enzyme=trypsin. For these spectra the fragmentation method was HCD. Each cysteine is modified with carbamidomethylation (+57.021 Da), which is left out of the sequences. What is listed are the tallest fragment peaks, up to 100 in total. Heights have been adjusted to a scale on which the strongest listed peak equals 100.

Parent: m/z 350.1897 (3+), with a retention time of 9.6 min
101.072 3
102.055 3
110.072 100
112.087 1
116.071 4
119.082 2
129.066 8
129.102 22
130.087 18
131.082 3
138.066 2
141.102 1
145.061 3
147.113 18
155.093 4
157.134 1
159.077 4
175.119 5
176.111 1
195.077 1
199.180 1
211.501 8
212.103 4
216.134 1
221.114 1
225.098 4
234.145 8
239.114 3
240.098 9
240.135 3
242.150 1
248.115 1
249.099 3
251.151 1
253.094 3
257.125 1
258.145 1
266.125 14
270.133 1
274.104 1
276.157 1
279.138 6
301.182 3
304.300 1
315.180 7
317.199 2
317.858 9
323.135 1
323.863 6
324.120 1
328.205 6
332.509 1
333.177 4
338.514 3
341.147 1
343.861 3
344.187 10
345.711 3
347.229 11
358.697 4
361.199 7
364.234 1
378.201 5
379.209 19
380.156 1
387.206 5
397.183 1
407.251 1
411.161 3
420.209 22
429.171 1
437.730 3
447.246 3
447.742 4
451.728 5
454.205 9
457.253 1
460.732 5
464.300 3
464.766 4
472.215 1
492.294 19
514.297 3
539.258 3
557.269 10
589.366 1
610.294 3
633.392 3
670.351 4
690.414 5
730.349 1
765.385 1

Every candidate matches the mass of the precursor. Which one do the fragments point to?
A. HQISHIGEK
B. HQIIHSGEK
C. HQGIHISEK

Candidate B.

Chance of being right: 0.99
Assigned peaks: imm(Q) = 101.072, imm(E) = 102.055, imm(H) = 110.072, y1-18 = 129.102, y1-17 = 130.087, internal-SG = 145.061, y1 = 147.113, internal-HS = 225.098, internal-QI = 242.150, b2-18 = 248.115, b2-17 = 249.099, internal-IH = 251.151, y2-18 = 258.145, b2 = 266.125, y5-18(2+) = 270.133, internal-SGE = 274.104, y2 = 276.157, y5(2+) = 279.138, b5(2+) = 315.180, y3 = 333.177, p-18(3+) = 344.187, b6(2+) = 358.697, b3-18 = 361.199, internal-IIH = 364.234, b7-18(2+) = 378.201, b3 = 379.209, b7(2+) = 387.206, internal-HSGE = 411.161, y4 = 420.209, y8-18(2+) = 447.246, y8-17(2+) = 447.742, b8(2+) = 451.728, a4 = 464.300, b4 = 492.294, y5-18 = 539.258, y5 = 557.269, y6 = 670.351